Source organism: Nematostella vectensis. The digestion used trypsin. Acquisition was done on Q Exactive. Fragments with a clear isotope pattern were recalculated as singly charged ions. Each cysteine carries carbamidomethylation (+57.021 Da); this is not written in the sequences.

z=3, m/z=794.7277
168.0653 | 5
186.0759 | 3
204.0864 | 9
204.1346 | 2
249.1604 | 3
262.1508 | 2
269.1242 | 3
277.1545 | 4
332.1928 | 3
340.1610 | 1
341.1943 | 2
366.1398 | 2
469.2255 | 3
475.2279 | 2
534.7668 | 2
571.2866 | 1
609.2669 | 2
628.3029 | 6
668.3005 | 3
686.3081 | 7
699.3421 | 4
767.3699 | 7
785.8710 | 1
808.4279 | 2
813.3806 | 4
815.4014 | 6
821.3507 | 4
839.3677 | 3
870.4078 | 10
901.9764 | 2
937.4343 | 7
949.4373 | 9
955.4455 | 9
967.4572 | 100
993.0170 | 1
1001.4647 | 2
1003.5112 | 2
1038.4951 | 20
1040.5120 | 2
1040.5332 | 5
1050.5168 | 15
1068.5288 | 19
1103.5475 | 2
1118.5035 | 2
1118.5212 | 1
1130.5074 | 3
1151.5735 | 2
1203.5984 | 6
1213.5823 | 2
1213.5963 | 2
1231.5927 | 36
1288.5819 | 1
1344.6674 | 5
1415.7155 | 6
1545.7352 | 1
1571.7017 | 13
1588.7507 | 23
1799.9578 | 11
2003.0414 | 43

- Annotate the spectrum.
  967.4572 = y10 | 1231.5927 = b11 | 1038.4951 = y11 | 1068.5288 = b10 | 1050.5168 = b10-H2O | 870.4078 = y9 | 955.4455 = b9 | 949.4373 = y10-H2O | 937.4343 = b9-H2O | 767.3699 = b7 | 1415.7155 = b13 | 628.3029 = y6 | 1203.5984 = a11 | 1040.5332 = a10 | 1344.6674 = b12 | 813.3806 = y8 | 277.1545 = internal IY | 699.3421 = y7 | 249.1604 = internal IY-CO | 469.2255 = b9-H2O(2+) | 668.3005 = b6 | 269.1242 = internal PGN | 1151.5735 = y12 | 475.2279 = y10-H2O(2+) | 534.7668 = b10(2+) | 341.1943 = y3 | 1213.5823 = b11-H2O | 1118.5212 = b22(2+) | 340.1610 = internal APGN | 571.2866 = y5

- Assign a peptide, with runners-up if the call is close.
  LSQSDHVSTIYIAPGNAGTEGHK, 0.99

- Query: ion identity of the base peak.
  The peak at m/z 967.4572 is assigned to y10, which represents the last 10 residues (PGNAGTEGHK), charge 1+.

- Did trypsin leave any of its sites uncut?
  Zero missed sites.

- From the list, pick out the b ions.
  b6, b7, b9, b10, b11, b12, b13 and b22.